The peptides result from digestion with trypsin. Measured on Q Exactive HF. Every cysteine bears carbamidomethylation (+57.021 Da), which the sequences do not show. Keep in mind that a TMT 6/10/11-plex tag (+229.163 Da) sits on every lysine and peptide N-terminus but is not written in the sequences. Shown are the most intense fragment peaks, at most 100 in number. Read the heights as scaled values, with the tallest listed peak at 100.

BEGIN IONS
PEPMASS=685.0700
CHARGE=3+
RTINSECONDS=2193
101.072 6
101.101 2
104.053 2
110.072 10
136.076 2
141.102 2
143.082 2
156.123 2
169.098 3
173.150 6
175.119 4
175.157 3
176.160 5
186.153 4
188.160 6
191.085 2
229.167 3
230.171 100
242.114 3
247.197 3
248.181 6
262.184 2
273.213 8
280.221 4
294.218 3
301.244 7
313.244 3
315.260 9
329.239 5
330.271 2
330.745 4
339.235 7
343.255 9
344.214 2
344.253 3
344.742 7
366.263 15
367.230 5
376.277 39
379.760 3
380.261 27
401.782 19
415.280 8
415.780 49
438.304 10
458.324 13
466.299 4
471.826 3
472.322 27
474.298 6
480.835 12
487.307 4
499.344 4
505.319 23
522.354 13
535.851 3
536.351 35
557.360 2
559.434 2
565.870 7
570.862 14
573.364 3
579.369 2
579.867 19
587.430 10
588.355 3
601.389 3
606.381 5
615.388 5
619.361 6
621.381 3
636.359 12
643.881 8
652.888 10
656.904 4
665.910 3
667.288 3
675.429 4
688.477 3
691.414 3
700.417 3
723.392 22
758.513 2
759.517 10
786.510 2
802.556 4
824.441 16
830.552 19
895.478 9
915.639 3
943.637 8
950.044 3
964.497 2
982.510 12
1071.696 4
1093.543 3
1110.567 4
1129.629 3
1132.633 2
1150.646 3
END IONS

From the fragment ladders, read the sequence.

With m/z 685.0700 and charge 3+, the precursor has a neutral mass of 2052.188 Da.

y series from the C-terminal end, starting value H2O + H+ (19.018):
y1 376.277: +357.259 = K(+229.16)
y2 505.319: +129.042 = E
y3 636.359: +131.040 = M
y4 723.392: +87.033 = S
y5 824.441: +101.049 = T
y6 895.478: +71.037 = A
y7 982.510: +87.032 = S
y8 1110.567: +128.057 = Q
Spacing between the final y ion and MH+: 942.63 = a stretch that the mass alone does not identify

b fragments, read from the N-terminus, starting with one proton (1.007):
b1 587.430: +586.423 = K(+229.16) with the terminal +229.16
b2 688.477: +101.047 = T
b3 759.517: +71.040 = A
b4 830.552: +71.035 = A
b5 943.637: +113.085 = L/I
b6 1071.696: +128.059 = Q

Matched to KTAALQSATSMEK, 2052.186 Da calc. The steps do not tell L from I, so the letters chosen there are not shown by the ladders.

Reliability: 99%
Annotated peaks:
intact tag: 230.171
b4^2+: 415.780
y1: 376.277
b6^2+: 536.351
b3^2+: 380.261
b5^2+: 472.322
y2: 505.319
y4: 723.392
b7^2+: 579.867
b4: 830.552
y5: 824.441
b7-H2O^2+: 570.862
y3: 636.359
y7: 982.510
b3: 759.517
b1: 587.430
y6: 895.478
b5: 943.637
b2^2+: 344.742
imm Q: 101.072
b8^2+: 615.388
b8-H2O^2+: 606.381
y2-H2O: 487.307
b9-H2O^2+: 656.904
a4: 802.556
b6: 1071.696
y8: 1110.567
b1^2+: 294.218
a5: 915.639
b10-H2O^2+: 700.417
b2: 688.477
b9^2+: 665.910
y8-NH3: 1093.543
y7-H2O: 964.497
imm M: 104.053
internal AA: 143.082
a1: 559.434